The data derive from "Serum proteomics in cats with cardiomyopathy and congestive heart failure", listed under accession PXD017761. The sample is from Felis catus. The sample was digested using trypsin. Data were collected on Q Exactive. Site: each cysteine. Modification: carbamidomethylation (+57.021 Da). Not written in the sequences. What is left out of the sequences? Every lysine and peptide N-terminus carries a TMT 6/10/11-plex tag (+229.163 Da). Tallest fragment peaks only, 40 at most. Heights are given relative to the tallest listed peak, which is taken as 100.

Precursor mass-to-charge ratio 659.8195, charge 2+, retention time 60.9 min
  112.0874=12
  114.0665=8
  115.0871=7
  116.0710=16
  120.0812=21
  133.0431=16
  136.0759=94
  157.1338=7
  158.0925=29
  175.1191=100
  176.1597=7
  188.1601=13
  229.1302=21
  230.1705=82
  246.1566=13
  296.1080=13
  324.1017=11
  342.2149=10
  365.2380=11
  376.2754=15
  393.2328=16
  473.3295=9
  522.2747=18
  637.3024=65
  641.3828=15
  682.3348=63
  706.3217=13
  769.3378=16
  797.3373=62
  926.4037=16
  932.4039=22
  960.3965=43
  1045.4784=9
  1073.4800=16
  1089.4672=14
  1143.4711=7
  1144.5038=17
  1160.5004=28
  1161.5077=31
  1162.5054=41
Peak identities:
  175.12 y1
  136.08 immonium Y
  230.17 cleaved tag
  637.30 b3
  682.33 y5
  797.34 b4
  960.40 b5
  158.09 y1-17
  932.40 a5
  229.13 y2-17
  522.27 b2
  393.23 b1
  769.34 a4
  133.04 immonium C(cam)
  926.40 y7
  1073.48 b6
  246.16 y2
  296.11 internal CY-28
  112.09 immonium R-17
  324.10 internal CY
  365.24 a1
  342.21 y3-17
  1045.48 a6
Assignment: YEDCYLAR
Assignment confidence: 99%
Could also be: -
PTMs: only the fixed ones | Formula: C55[13C]4H88N13[15N]O18S | Calculated monoisotopic mass: 1317.6226 Da | Precursor mass error: +1.4 ppm | Backbone bonds with an ion: 7 of 7 | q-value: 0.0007 | Protein match: Serotransferrin (TF, A0ABI7XZV6) | Neutral mass: 1317.624 Da